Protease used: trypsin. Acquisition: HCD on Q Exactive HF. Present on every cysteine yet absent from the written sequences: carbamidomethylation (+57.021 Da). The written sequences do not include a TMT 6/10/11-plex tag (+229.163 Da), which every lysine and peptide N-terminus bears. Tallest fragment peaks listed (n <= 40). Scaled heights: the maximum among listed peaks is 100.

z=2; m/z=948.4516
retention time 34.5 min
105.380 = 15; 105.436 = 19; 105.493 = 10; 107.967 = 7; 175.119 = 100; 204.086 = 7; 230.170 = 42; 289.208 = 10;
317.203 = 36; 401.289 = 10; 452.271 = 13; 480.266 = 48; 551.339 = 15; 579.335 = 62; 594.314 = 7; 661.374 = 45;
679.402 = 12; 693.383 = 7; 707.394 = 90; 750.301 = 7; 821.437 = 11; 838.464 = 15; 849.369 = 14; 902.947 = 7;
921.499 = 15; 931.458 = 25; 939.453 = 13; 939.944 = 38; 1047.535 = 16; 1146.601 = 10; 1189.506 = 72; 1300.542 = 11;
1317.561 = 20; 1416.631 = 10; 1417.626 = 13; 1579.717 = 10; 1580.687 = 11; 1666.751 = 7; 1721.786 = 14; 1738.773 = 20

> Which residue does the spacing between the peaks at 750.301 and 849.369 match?
The gap amounts to 99.068; the matching residue is valine (V) at residue mass 99.068.

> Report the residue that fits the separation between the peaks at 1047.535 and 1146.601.
Delta = 99.066; match: valine (V) (residue mass 99.068).

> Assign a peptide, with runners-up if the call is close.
{"SYVQPNEVCNWDR": "confident"}

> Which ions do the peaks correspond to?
[(175.12, "y1"), (750.30, "y5"), (849.37, "y6"), (1189.51, "y9"), (1317.56, "y10"), (1416.63, "y11"), (317.20, "b1"), (480.27, "b2"), (579.34, "b3"), (707.39, "b4"), (1047.54, "b7"), (1146.60, "b8"), (1721.79, "b12"), (1300.54, "y10-NH3"), (289.21, "a1"), (452.27, "a2"), (551.34, "a3"), (679.40, "a4"), (939.45, "p-H2O^2"), (939.94, "p-NH3^2"), (230.17, "tag ion"), (1417.63, "y11 M+1")]

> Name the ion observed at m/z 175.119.
Assignment for m/z 175.119: y1, i.e. the last residue (R), charge 1+.